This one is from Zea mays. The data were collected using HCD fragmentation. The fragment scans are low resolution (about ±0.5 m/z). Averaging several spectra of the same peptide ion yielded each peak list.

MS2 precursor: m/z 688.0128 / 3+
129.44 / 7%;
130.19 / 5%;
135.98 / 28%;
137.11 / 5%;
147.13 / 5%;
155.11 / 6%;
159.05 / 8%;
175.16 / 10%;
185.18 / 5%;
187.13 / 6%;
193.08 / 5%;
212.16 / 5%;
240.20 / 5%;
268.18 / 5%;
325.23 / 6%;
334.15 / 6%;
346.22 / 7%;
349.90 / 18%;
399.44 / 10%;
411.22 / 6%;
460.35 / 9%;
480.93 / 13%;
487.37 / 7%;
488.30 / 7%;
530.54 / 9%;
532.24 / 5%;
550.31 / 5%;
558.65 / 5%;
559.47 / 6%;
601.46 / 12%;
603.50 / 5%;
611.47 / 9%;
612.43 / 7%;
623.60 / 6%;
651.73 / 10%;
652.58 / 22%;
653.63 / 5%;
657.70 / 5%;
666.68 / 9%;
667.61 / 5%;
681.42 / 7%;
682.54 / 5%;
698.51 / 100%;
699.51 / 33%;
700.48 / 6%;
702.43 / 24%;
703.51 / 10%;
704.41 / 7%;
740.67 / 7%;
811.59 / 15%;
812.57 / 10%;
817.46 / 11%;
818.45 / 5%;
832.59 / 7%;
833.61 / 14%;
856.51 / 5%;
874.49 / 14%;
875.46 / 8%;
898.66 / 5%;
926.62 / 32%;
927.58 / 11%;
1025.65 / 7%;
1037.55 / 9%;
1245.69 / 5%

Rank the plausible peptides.
ESFADPGLGYVDIPNAQIR
Estimated probability: 99%

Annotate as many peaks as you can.
175.16 (y1) | 487.37 (y4) | 601.46 (y5) | 698.51 (y6) | 349.90 (y6^2+) | 811.59 (y7) | 926.62 (y8) | 1025.65 (y9) | 1245.69 (y11) | 623.60 (y11^2+) | 550.31 (b5) | 704.41 (b7) | 817.46 (b8) | 874.49 (b9) | 1037.55 (b10) | 681.42 (y6-NH3) | 346.22 (b3-H2O) | 532.24 (b5-H2O) | 856.51 (b9-H2O) | 699.51 (y6 isotope) | 818.45 (b8 isotope) | 875.46 (b9 isotope) | 927.58 (y8 isotope)

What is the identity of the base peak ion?
m/z 698.51 is labelled y6, which refers to the last 6 residues (PNAQIR), charge 1+.

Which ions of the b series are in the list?
b5, b7, b8, b9 and b10.

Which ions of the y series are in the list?
y1, y4, y5, y6, y7, y8, y9 and y11.